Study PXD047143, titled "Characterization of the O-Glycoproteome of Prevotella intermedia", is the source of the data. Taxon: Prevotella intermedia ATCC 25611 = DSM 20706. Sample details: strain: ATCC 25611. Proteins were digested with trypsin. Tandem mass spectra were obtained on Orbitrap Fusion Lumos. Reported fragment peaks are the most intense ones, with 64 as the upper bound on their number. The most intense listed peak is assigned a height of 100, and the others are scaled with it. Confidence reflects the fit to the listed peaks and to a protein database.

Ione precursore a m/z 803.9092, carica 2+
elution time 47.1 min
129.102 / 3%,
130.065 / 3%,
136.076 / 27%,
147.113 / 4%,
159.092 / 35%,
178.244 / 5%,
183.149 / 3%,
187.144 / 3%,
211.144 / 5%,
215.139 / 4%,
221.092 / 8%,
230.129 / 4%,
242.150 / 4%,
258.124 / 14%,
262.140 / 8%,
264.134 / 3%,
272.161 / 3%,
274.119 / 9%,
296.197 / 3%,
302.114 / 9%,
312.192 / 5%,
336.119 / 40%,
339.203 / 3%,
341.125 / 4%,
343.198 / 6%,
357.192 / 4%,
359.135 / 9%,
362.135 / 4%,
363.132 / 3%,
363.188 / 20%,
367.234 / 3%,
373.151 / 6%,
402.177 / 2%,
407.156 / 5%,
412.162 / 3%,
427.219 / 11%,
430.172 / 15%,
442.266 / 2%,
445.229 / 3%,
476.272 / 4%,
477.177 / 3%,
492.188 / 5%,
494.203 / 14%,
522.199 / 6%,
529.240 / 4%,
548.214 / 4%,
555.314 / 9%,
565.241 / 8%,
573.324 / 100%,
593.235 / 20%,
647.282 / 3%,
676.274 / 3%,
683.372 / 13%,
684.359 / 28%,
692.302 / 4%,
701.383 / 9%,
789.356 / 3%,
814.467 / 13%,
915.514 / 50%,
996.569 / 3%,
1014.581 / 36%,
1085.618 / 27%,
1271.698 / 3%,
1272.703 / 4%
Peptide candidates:
1. YGDWAVTIQPLTDK 99%
Mods: none
Formula: C74H111N17O23
Theoretical neutral mass: 1605.8039 Da
Error: -0.0 ppm
Share of listed intensity explained: 90%
Bond coverage: 12 of 13
Order not shown by the fragments: Y1-G2
Peaks accounted for:
147.113	y1
262.140	y2
363.188	y3
476.272	y4
573.324	y5
701.383	y6
814.467	y7
915.514	y8
1014.581	y9
1085.618	y10
1271.698	y11
221.092	b2
336.119	b3
522.199	b4
593.235	b5
692.302	b6
129.102	y1-H2O
555.314	y5-H2O
683.372	y6-H2O
684.359	y6-NH3
996.569	y9-H2O
494.203	a4
565.241	a5
183.149	int(PL-CO)
187.144	int(TI-CO)
211.144	int(PL)
215.139	int(TI)
230.129	int(WA-CO)
242.150	int(IQ)
258.124	int(WA)
272.161	int(AVT)
274.119	int(DW-CO)
302.114	int(DW)
312.192	int(PLT)
339.203	int(IQP)
343.198	int(TIQ)
357.192	int(WAV)
359.135	int(GDW)
373.151	int(DWA)
427.219	int(PLTD)
430.172	int(GDWA)
442.266	int(VTIQ)
136.076	immonium Y
159.092	immonium W
1272.703	y11 isotope